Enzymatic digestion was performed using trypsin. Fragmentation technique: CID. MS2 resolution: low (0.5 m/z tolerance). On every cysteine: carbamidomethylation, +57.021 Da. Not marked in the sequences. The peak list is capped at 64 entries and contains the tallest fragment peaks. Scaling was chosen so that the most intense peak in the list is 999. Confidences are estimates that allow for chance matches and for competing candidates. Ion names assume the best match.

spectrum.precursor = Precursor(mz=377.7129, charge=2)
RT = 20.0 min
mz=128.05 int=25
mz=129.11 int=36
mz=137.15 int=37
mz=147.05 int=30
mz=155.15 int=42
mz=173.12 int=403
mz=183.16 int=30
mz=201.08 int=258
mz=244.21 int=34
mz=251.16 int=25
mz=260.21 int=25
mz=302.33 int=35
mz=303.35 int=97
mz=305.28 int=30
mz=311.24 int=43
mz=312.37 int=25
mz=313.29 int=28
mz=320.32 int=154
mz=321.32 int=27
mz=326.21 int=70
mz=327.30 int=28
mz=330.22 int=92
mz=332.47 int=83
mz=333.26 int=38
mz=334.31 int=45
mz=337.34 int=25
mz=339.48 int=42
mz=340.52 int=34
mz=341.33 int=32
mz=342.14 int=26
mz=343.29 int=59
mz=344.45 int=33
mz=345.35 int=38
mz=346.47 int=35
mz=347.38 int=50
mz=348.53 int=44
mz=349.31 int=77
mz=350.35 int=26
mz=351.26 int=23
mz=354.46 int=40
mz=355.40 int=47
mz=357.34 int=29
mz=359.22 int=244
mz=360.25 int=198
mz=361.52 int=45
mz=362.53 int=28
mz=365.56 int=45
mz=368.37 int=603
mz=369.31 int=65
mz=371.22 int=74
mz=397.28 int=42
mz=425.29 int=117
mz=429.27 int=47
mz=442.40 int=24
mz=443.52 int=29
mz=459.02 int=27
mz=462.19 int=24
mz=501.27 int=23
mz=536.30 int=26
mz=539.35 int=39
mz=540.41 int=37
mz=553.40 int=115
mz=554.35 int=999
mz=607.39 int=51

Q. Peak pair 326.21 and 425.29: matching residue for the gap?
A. The distance between the peaks is 99.08, which fits the residue mass of valine (V), 99.07.

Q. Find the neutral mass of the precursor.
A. M = (m/z − 1.00728) × 2 = 753.411 Da.

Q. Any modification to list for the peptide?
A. Yes. Modification entry: a heavy SILAC label on K7.

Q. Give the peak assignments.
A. 155.15 is y1; 326.21 is y3; 425.29 is y4; 554.35 is y5; 201.08 is b2; 330.22 is b3; 429.27 is b4; 137.15 is y1-H2O; 251.16 is y2-H2O; 536.30 is y5-H2O; 183.16 is b2-H2O; 173.12 is a2; 368.37 is p-H2O++

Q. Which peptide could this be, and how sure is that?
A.
  SIEVGNK[Label:13C(6)15N(2)] | 99%

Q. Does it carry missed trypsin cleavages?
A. None present.

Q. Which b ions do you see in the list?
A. b2, b3 and b4.

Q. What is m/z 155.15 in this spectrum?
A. The peak at m/z 155.15 is the ion y1, which here means the last residue (K), charge 1+.

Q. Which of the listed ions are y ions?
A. y1, y3, y4 and y5.